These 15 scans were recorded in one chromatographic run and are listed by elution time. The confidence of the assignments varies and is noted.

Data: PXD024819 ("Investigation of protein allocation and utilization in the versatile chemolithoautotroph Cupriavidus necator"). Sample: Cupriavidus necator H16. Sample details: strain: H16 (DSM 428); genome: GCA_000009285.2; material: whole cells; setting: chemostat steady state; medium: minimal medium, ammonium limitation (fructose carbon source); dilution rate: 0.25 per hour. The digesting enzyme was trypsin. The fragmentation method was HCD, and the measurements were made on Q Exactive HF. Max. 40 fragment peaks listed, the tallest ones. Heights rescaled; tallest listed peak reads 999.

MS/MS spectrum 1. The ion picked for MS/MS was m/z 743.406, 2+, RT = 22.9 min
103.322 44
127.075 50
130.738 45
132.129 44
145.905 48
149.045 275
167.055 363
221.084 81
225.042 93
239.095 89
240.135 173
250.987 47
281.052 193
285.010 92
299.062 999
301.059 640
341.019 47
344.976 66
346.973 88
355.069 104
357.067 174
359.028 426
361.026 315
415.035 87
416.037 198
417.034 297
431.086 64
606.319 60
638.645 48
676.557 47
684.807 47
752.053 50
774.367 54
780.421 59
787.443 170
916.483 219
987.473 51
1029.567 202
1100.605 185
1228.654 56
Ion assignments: y7 = 787.443 | y8 = 916.483 | y9 = 1029.567 | y10 = 1100.605 | y11 = 1228.654 | y11-NH3++ = 606.319 | b3-H2O = 240.135
Top hit: ASVQALEAGQRVEK
Certainty: 0.90
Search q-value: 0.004
Order taken from the database: A1-V3, A8-K14

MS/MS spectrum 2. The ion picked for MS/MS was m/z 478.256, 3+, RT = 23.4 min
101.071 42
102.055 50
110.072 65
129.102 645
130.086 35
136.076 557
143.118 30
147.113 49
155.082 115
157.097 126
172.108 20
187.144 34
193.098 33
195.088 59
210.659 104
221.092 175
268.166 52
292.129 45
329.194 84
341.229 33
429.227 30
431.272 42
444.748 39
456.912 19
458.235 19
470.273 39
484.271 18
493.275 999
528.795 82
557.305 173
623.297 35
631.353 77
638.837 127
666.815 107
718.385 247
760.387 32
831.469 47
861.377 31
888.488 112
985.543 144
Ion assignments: y1 = 147.113 | y3 = 431.272 | y5 = 631.353 | y6 = 718.385 | y7 = 831.469 | y8 = 888.488 | y8++ = 444.748 | y9 = 985.543 | y9++ = 493.275 | y10++ = 528.795 | y11++ = 557.305 | y12++ = 638.837 | b2 = 157.097 | y1-NH3 = 130.086 | y9-H2O++ = 484.271 | a2 = 129.102 | internal PG = 155.082 | internal YG-CO = 193.098 | internal YG = 221.092 | internal PGI = 268.166 | internal YGA = 292.129 | imm. Q = 101.071 | imm. E = 102.055 | imm. Y = 136.076
Top hit: GVYGAPGISAEQRK
Certainty: 0.99
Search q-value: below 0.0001
Order taken from the database: G1-V2, A10-E11, Q12-R13

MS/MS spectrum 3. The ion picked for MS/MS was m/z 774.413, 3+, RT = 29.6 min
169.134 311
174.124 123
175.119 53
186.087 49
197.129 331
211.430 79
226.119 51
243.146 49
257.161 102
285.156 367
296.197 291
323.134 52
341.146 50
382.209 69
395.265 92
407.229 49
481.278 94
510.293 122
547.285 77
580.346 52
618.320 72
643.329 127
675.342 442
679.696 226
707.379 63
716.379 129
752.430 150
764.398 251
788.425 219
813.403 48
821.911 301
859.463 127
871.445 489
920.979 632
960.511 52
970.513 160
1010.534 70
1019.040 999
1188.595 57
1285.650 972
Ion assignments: y1 = 175.119 | y5 = 547.285 | y6 = 618.320 | y7 = 675.342 | y8 = 788.425 | y9 = 859.463 | y10 = 960.511 | y13 = 1188.595 | y14 = 1285.650 | y14++ = 643.329 | y15++ = 707.379 | y16++ = 764.398 | y17++ = 821.911 | y18++ = 871.445 | y19++ = 920.979 | y20++ = 970.513 | y21++ = 1019.040 | y21+++ = 679.696 | b3 = 285.156 | b4 = 382.209 | b5 = 481.278 | b6 = 580.346 | y17-NH3++ = 813.403 | y21-NH3++ = 1010.534 | a3 = 257.161 | internal PV-CO = 169.134 | internal GQ = 186.087 | internal PV = 197.129 | internal QP = 226.119 | internal NK = 243.146 | internal PVV = 296.197 | internal PVVV = 395.265 | internal PVVVD = 510.293
Top hit: VGQPVVVDNKPGGNTAIGAAETAR
Certainty: 0.99
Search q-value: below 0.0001
Order taken from the database: V1-Q3, G12-N14, A20-A23

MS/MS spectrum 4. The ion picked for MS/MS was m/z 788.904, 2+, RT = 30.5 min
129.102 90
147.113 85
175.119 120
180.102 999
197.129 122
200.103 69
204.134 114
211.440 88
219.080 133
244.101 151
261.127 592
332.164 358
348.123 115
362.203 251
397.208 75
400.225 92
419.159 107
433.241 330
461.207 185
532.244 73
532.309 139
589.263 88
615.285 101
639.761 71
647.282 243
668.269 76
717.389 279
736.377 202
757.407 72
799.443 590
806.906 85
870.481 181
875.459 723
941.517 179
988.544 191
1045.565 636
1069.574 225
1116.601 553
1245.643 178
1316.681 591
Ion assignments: y1 = 147.113 | y2 = 204.134 | y4 = 362.203 | y5 = 433.241 | y6 = 532.309 | y8 = 717.389 | y10 = 875.459 | y11 = 988.544 | y12 = 1045.565 | y13 = 1116.601 | y14 = 1245.643 | y15 = 1316.681 | b2 = 261.127 | b3 = 332.164 | b4 = 461.207 | b5 = 532.244 | b6 = 589.263 | y1-H2O = 129.102 | b2-CH4SO = 197.129 | b4-CH4SO = 397.208 | internal M(ox)A = 219.080 | internal M(ox)AE = 348.123 | internal M(ox)AEA = 419.159
Top hit: LM(ox)AEAGLSAGQVAGTGK
Certainty: 0.99
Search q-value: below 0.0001
Order taken from the database: L1-M2, S8-A9, G10-Q11, G14-T15

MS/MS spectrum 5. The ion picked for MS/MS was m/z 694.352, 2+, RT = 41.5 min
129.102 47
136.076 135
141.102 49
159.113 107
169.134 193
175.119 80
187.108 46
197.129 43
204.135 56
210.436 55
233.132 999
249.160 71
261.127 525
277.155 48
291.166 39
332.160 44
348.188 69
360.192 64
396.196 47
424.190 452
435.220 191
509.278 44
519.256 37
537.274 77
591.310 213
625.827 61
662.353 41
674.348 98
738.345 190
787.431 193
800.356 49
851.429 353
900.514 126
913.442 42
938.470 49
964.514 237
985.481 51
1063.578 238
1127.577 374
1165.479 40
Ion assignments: y2 = 204.135 | y3 = 291.166 | y4 = 348.188 | y5 = 435.220 | y7 = 591.310 | y8 = 738.345 | y9 = 851.429 | y10 = 964.514 | y11 = 1127.577 | b2 = 261.127 | b3 = 424.190 | b4 = 537.274 | y1-H2O = 129.102 | y2-NH3 = 187.108 | y8-CH4SO = 674.348 | y9-CH4SO = 787.431 | y10-CH4SO = 900.514 | y11-CH4SO = 1063.578 | b2-CH4SO = 197.129 | b3-CH4SO = 360.192 | a2 = 233.132 | a3 = 396.196 | a4 = 509.278 | parent-CH4SO++ = 662.353 | internal IY-CO = 249.160 | internal IY = 277.155 | imm. Y = 136.076
Top hit: M(ox)IYILM(ox)GVSGSGK
Certainty: 0.99
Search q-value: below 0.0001
Order taken from the database: M1-I2, G7-V8, G12-K13

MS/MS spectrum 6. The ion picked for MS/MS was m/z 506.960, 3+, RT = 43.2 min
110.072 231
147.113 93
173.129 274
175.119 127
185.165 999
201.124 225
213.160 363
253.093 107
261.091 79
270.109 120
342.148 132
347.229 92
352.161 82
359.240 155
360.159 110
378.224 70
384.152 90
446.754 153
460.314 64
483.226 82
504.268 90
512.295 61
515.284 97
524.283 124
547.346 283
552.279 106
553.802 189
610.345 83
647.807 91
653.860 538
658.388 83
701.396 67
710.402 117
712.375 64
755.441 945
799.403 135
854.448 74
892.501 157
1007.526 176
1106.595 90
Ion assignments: y1 = 175.119 | y3 = 359.240 | y6 = 658.388 | y7 = 755.441 | y7++ = 378.224 | y8 = 892.501 | y8++ = 446.754 | y9 = 1007.526 | y9++ = 504.268 | y10 = 1106.595 | y10++ = 553.802 | y11++ = 610.345 | y12++ = 653.860 | y13++ = 710.402 | b2 = 213.160 | y13-H2O++ = 701.396 | a2 = 185.165 | internal LS-CO = 173.129 | internal LS = 201.124 | internal DH = 253.093 | internal VDH = 352.161 | imm. H = 110.072
Top hit: VLSIVDHPALDAIR
Certainty: 0.99
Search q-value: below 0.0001
Order taken from the database: A9-D11, A12-I13
Another precursor seems to contribute: EMVMPGDNVSITVK (3+, m/z 507.25): y1 = 147.113 | b2 = 261.091 | y3 = 347.229 | b3 = 360.159 | y4 = 460.314 | y5 = 547.346

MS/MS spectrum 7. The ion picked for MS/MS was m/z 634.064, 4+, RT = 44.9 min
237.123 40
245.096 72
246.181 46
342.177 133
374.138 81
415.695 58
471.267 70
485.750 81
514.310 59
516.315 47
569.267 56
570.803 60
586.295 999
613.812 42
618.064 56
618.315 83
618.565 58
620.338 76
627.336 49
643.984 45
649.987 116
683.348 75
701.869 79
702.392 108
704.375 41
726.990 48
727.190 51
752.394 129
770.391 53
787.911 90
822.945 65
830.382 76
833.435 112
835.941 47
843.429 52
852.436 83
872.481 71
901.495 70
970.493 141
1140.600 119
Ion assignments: y2 = 246.181 | y5 = 516.315 | y6 = 702.392 | y7 = 833.435 | y8 = 970.493 | y8++ = 485.750 | y10 = 1140.600 | y10++ = 570.803 | y11++ = 620.338 | y12++ = 701.869 | y13++ = 752.394 | y14++ = 787.911 | y15++ = 852.436 | y17+++ = 649.987 | b4 = 471.267 | b5 = 586.295 | b6 = 683.348 | b6++ = 342.177 | b7 = 830.382 | b7++ = 415.695 | y15-H2O++ = 843.429 | b5-NH3 = 569.267 | parent-CH4SO++++ = 618.064 | internal PM(ox) = 245.096 | internal PM(ox)E = 374.138 | parent-CH4SO++++ isotope = 618.315 | parent-CH4SO++++ 2nd isotope = 618.565
Top hit: RVTNDPM(ox)EATYVGIHMWAQAVK
Certainty: 0.99
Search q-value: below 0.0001
Order taken from the database: R1-N4, G13-I14, A18-A20, V21-K22

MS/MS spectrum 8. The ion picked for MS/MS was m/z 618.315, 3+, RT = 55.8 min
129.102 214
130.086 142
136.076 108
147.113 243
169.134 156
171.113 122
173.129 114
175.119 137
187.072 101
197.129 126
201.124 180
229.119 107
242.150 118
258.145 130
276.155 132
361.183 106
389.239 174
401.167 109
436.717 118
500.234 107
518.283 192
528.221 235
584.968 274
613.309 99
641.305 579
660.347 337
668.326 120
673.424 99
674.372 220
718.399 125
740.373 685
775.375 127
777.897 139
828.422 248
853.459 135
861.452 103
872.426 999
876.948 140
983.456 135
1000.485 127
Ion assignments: y1 = 175.119 | y3 = 361.183 | y5 = 660.347 | y6 = 775.375 | y7 = 872.426 | y7++ = 436.717 | y8 = 1000.485 | b5 = 528.221 | b6 = 641.305 | b7 = 740.373 | b8 = 853.459 | y8-NH3 = 983.456 | a6 = 613.309 | internal IG = 171.113 | internal GE = 187.072 | internal DI-CO = 201.124 | internal DI = 229.119 | internal LQ = 242.150
Top hit: HGAFDIVLQPDWIGER
Certainty: 0.99
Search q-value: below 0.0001
Order taken from the database: H1-D5, W12-I13, G14-E15

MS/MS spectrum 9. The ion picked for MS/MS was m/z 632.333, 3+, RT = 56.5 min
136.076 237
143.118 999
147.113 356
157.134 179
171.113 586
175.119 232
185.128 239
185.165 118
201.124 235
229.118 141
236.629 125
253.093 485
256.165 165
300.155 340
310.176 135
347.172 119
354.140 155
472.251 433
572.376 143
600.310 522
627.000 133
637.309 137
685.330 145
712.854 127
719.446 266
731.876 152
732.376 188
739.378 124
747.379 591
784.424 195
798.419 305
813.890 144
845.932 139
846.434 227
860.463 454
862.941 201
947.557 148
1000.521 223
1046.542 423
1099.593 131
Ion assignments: y1 = 175.119 | y4 = 472.251 | y4++ = 236.629 | y6 = 600.310 | y7 = 747.379 | y8 = 860.463 | y9 = 1046.542 | y14++ = 798.419 | y15++ = 862.941 | b2 = 171.113 | b3 = 300.155 | a2 = 143.118 | internal EV-CO = 201.124 | internal EV = 229.118
Top hit: GLEVIEAHWLFGAPAER
Certainty: 0.99
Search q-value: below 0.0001
Order taken from the database: G1-L2, V4-H8, G12-A13, P14-E16
Another precursor seems to contribute: IAAVLQHVHSNYEIDLFQALIK (4+, m/z 631.35): y1 = 147.113 | b2 = 185.128 | b3 = 256.165 | y5 = 572.376 | y6 = 719.446 | y8 = 947.557

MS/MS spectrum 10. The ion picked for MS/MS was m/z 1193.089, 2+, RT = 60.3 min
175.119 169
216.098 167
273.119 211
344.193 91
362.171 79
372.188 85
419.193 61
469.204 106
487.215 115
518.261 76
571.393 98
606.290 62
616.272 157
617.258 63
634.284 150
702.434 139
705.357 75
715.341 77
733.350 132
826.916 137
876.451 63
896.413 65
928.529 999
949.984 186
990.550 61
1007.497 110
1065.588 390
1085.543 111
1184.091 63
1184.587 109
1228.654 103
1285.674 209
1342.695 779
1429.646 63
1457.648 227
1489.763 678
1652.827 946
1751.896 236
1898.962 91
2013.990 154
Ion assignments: y1 = 175.119 | y5 = 571.393 | y6 = 702.434 | y8 = 928.529 | y9 = 1065.588 | y10 = 1228.654 | y11 = 1285.674 | y12 = 1342.695 | y13 = 1489.763 | y14 = 1652.827 | y14++ = 826.916 | y15 = 1751.896 | y15++ = 876.451 | y16 = 1898.962 | y16++ = 949.984 | y17 = 2013.990 | y17++ = 1007.497 | y19++ = 1085.543 | b2 = 216.098 | b3 = 273.119 | b4 = 372.188 | b5 = 487.215 | b6 = 634.284 | b7 = 733.350 | b8 = 896.413 | b13 = 1457.648 | b5-H2O = 469.204 | b6-H2O = 616.272 | b6-NH3 = 617.258 | b7-H2O = 715.341 | a4 = 344.193 | a6 = 606.290 | a7 = 705.357 | a13 = 1429.646 | parent-H2O++ = 1184.091 | internal VDF = 362.171 | internal GVDF = 419.193 | parent-H2O++ isotope = 1184.587
Top hit: SQGVDFVYFGGYHPEMGLLLR
Certainty: 0.99
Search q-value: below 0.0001
Order taken from the database: S1-Q2, P14-E15, G17-L20

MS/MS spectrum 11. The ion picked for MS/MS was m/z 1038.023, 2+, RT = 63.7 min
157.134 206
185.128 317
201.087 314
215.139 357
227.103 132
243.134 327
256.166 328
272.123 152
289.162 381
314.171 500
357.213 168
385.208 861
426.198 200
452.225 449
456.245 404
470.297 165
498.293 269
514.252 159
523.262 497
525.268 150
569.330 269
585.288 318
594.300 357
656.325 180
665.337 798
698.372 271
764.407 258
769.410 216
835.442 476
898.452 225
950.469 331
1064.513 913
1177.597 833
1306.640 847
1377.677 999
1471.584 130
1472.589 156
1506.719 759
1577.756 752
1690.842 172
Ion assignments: y3 = 289.162 | y4 = 452.225 | y5 = 523.262 | y6 = 594.300 | y7 = 665.337 | y8 = 764.407 | y9 = 835.442 | y10 = 950.469 | y11 = 1064.513 | y12 = 1177.597 | y13 = 1306.640 | y14 = 1377.677 | y15 = 1506.719 | y16 = 1577.756 | y17 = 1690.842 | b2 = 185.128 | b3 = 256.166 | b4 = 385.208 | b5 = 498.293 | b6 = 569.330 | b7 = 698.372 | b8 = 769.410 | b9 = 898.452 | a2 = 157.134 | a4 = 357.213 | a5 = 470.297 | internal AE = 201.087 | internal EL-CO = 215.139 | internal EL = 243.134 | internal AEA = 272.123 | internal IAE = 314.171
Top hit: AIAELAEAELNDAVAAAYGGR
Certainty: 0.99
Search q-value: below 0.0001
Order taken from the database: A1-I2, G19-R21

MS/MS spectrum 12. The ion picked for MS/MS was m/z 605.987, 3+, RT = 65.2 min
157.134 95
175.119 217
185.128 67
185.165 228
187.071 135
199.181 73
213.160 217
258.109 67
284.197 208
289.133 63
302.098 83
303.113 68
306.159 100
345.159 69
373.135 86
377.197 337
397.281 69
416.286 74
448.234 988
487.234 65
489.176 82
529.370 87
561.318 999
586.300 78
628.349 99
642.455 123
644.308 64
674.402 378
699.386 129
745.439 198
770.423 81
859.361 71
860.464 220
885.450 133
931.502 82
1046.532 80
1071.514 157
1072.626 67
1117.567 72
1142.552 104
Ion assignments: y1 = 175.119 | y2 = 306.159 | y3 = 377.197 | y4 = 448.234 | y5 = 561.318 | y6 = 674.402 | y7 = 745.439 | y8 = 860.464 | y9 = 931.502 | y10 = 1046.532 | y11 = 1117.567 | b2 = 213.160 | b3 = 284.197 | b4 = 397.281 | b6 = 628.349 | b7 = 699.386 | b8 = 770.423 | b9 = 885.450 | b11 = 1071.514 | b12 = 1142.552 | y2-NH3 = 289.133 | a2 = 185.165 | internal AI-CO = 157.134 | internal AI = 185.128 | internal AD = 187.071 | internal AAD = 258.109 | internal DAD = 302.098 | internal C(cam)AA = 303.113 | internal AIC(cam) = 345.159 | internal ADAD = 373.135
Top hit: LVAIC(cam)AAADADALLAAMR
Certainty: 0.99
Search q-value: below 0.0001
Order taken from the database: L1-V2, C5-A6
Another precursor seems to contribute: VMDAGGLVSDDIIIGLVK (3+, m/z 605.67): y4 = 416.286 | y5 = 529.370 | y6 = 642.455 | b7 = 644.308 | y10 = 1072.626

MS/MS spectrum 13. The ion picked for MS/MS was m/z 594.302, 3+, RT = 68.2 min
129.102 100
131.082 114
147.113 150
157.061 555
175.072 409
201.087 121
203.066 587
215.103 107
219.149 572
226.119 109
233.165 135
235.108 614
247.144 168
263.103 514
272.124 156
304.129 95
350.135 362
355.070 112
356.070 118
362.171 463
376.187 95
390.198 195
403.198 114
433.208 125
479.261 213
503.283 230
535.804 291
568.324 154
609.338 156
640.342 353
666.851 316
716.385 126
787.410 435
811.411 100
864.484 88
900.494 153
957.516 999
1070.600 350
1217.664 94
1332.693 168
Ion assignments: y1 = 147.113 | y3 = 390.198 | y4 = 503.283 | y5 = 640.342 | y6 = 787.410 | y7 = 900.494 | y8 = 957.516 | y8++ = 479.261 | y9 = 1070.600 | y9++ = 535.804 | y10 = 1217.664 | y10++ = 609.338 | y11 = 1332.693 | y11++ = 666.851 | y12++ = 716.385 | b2 = 203.066 | b3 = 350.135 | y1-H2O = 129.102 | a2 = 175.072 | internal VD = 215.103 | internal FV-CO = 219.149 | internal DF-CO = 235.108 | internal FV = 247.144 | internal DF = 263.103 | internal DFV = 362.171 | internal DFL = 376.187 | internal DFLG = 433.208
Top hit: SDFVDFLGLFHLNEK
Certainty: 0.99
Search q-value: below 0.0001
Order taken from the database: S1-D2, N13-E14

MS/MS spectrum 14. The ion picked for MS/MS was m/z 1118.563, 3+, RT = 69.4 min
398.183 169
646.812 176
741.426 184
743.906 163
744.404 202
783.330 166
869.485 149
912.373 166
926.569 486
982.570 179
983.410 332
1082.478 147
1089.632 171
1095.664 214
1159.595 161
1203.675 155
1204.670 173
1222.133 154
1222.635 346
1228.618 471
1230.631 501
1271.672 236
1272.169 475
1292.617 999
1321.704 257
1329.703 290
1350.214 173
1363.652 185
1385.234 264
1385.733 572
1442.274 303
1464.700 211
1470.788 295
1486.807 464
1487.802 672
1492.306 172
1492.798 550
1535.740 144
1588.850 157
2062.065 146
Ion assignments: y6 = 783.330 | y7 = 912.373 | y8 = 983.410 | y9 = 1082.478 | y11 = 1292.617 | y11++ = 646.812 | y12 = 1363.652 | y13 = 1464.700 | y14 = 1535.740 | b7 = 741.426 | b9 = 869.485 | b10 = 982.570 | b21 = 2062.065 | y11-CH4SO = 1228.618 | b14-NH3 = 1321.704
Top hit: TGRDVVIGALLGADEFGFATAPLVAEGC(cam)IM(ox)MR
Certainty: 0.45
Other possibilities: TGRDVVIGALLGADEFGFATAPLVAEGC(cam)IMM(ox)R (confidence 0.45)
Too few site-determining ions to place the modification firmly.
Another precursor seems to contribute: LLDGFRFEEEVGNSLVVREPVGVVGAITPWNYPLNQITLK (4+, m/z 1118.10): y8 = 926.569 | y9 = 1089.632 | y10 = 1203.675 | y12 = 1486.807

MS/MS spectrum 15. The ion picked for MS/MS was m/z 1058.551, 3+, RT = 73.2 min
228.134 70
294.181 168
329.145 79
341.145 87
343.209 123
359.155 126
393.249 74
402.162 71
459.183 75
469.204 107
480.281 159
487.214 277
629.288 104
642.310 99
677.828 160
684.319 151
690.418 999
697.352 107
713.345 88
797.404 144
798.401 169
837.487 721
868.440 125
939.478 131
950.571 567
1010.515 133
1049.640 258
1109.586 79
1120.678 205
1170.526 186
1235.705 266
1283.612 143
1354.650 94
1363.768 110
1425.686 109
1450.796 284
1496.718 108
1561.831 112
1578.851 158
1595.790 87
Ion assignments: y2 = 294.181 | y3 = 393.249 | y4 = 480.281 | y6 = 690.418 | y7 = 837.487 | y8 = 950.571 | y9 = 1049.640 | y10 = 1120.678 | y11 = 1235.705 | y12 = 1363.768 | y13 = 1450.796 | y14 = 1578.851 | b4 = 359.155 | b5 = 487.214 | b7 = 697.352 | b8 = 798.401 | b11 = 1170.526 | b12 = 1283.612 | b13 = 1354.650 | b14 = 1425.686 | b15 = 1496.718 | b16 = 1595.790 | y14-NH3 = 1561.831 | b4-H2O = 341.145 | b5-H2O = 469.204 | internal VQ = 228.134 | internal AEQ = 329.145 | internal SQDA = 402.162 | internal QSQD = 459.183 | internal PLTDEQ = 684.319
Top hit: GTAEQPLTDEQIAAAVQSQDAVLFPLSVFK
Certainty: 0.99
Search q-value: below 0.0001
Order taken from the database: G1-E4, P6-L7, D9-Q11, P25-L26, F29-K30